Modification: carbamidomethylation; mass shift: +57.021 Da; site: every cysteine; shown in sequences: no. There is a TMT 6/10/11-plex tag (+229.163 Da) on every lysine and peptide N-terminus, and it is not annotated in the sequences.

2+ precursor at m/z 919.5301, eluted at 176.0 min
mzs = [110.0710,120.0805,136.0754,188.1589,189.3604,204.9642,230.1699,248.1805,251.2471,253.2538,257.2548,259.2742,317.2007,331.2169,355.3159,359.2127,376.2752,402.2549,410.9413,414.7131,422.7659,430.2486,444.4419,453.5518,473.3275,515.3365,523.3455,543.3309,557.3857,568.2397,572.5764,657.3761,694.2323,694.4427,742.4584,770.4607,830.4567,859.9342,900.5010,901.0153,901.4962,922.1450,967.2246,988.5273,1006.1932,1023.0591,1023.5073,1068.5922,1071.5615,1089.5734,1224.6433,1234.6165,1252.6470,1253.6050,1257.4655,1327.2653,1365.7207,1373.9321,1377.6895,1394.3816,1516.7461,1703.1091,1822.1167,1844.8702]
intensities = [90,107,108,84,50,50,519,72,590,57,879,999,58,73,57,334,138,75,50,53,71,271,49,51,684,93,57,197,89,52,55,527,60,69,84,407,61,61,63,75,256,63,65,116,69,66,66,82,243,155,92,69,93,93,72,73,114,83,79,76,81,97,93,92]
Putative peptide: EALNLMSTYLPK, probability 99%
PTMs: only the fixed ones | Calculated monoisotopic mass: 1837.0425 Da | Matched intensity: 48% | Organism: Mytilus galloprovincialis | Order not shown by the fragments: none
Fragment ions: 376.2752 -> y1 | 473.3275 -> y2 | 1068.5922 -> y7 | 359.2127 -> b1 | 430.2486 -> b2 | 543.3309 -> b3 | 657.3761 -> b4 | 770.4607 -> b5 | 901.4962 -> b6 | 988.5273 -> b7 | 1089.5734 -> b8 | 1252.6470 -> b9 | 1365.7207 -> b10 | 1071.5615 -> b8-18 | 1234.6165 -> b9-18 | 331.2169 -> a1 | 402.2549 -> a2 | 515.3365 -> a3 | 742.4584 -> a5 | 1224.6433 -> a9 | 136.0754 -> imm. Y | 230.1699 -> whole tag

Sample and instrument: The sample is from Mytilus galloprovincialis. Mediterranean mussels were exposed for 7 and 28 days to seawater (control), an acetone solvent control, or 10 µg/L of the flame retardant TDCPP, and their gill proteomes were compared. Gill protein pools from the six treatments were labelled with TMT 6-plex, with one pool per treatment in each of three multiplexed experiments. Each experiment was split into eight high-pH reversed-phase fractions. Sample details: run type: fraction series; material: gills; mixed conditions: control, solvent control (acetone) and TDCPP 10 µg/L at 7 and 28 days; extract: high pH reversed-phase peptide fraction; fraction: fraction 7. Digestion protease: trypsin. Instrument for these spectra: LTQ Orbitrap Elite.